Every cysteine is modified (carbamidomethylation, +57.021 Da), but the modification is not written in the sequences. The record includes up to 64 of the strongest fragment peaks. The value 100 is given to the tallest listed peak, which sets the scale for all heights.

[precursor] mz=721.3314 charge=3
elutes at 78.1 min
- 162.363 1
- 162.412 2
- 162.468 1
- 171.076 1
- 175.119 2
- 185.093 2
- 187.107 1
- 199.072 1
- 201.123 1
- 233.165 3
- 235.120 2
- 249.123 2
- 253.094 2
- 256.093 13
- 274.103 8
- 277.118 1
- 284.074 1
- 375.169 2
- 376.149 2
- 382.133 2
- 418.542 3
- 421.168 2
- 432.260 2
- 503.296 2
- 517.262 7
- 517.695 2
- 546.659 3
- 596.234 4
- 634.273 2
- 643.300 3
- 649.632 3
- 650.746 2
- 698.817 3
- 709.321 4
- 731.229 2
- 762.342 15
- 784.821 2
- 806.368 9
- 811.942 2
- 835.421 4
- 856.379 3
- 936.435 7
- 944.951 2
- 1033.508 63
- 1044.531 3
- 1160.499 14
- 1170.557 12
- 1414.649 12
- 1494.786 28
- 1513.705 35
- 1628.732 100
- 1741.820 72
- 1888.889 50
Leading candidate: GSEFLDVEDHPTCTAASLGR, confident
Mods: only the fixed ones
Chemical formula: C90H140N26O34S
Error: -1.0 ppm
Matched intensity: 79%
Bond coverage: 12 of 19
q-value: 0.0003
Neutral mass: 2160.972 Da
Stretches of unproven order: G1-E3, P11-T12, C13-A15, S17-G19
Ion assignments: y1 +R at 175.119; y4 +SLG at 432.260; y5 +A at 503.296; y8 +CTA at 835.421; y10 +PT at 1033.508; y10^2 at 517.262; y11 +H at 1170.557; y12^2 +D at 643.300; y13 +E at 1414.649; y14 +V at 1513.705; y15 +D at 1628.732; y16 +L at 1741.820; y17 +F at 1888.889; y17^2 at 944.951; b3 +GSE at 274.103; b4 +F at 421.168; y13-18^2 at 698.817; y15-17^2 at 806.368; y17-17^2 at 936.435; b3-18 at 256.093; internal SL at 201.123; internal HP at 235.120; internal EF-28 at 249.123; internal DH at 253.094; internal EF at 277.118; internal EDH at 382.133

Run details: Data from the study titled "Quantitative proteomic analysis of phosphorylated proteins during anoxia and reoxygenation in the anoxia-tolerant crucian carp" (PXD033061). The sample was obtained from Carassius carassius. Experimental condition: material: brain; extract: phosphopeptides (TiO2 enrichment). Protein digestion was performed with trypsin. Note that the instrument was Q Exactive.